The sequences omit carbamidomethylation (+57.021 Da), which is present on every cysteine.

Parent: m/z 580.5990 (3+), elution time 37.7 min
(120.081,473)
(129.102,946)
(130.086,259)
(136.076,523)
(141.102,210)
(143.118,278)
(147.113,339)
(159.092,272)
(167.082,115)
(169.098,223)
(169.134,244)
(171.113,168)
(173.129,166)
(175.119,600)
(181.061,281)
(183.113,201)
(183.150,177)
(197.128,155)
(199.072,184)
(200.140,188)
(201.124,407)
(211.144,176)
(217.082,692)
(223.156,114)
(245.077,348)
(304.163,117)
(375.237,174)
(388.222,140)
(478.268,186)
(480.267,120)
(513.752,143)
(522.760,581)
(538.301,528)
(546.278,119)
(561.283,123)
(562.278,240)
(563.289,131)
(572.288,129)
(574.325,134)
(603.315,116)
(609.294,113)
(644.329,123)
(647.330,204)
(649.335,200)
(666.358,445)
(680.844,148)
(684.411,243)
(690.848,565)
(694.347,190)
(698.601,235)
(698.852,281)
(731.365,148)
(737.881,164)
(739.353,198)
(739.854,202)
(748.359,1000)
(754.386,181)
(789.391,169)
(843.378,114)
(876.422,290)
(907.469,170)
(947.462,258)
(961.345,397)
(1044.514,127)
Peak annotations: {"y1": 175.119, "y3": 375.237, "y4": 538.301, "y5": 666.358, "y11²⁺": 647.330, "y12²⁺": 690.848, "y13²⁺": 748.359, "b2": 245.077, "b9": 961.345, "y5-NH3": 649.335, "y13-H2O²⁺": 739.353, "y13-NH3²⁺": 739.854, "a2": 217.082, "Imm-Y": 136.076}
Possible peptides:
#1 DEDSGRDGEIQYSIR 99%
Calculated mass: 1738.7758 Da | Share of listed intensity explained: 36% | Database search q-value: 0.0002 | Precursor neutral mass: 1738.775 Da | Order not shown by the fragments: D1-E2, G5-E9, S13-I14

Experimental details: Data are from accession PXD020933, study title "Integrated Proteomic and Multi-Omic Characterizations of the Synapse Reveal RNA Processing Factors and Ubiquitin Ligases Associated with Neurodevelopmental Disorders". Species in the dataset: Homo sapiens and Mus musculus. Conditions of this sample: strain: hiPSC-derived induced neurons; material: induced neurons; time: 3 weeks; extract: postsynaptic density fraction. The digest was prepared with trypsin. The spectra come from Q Exactive, and fragmentation was by HCD.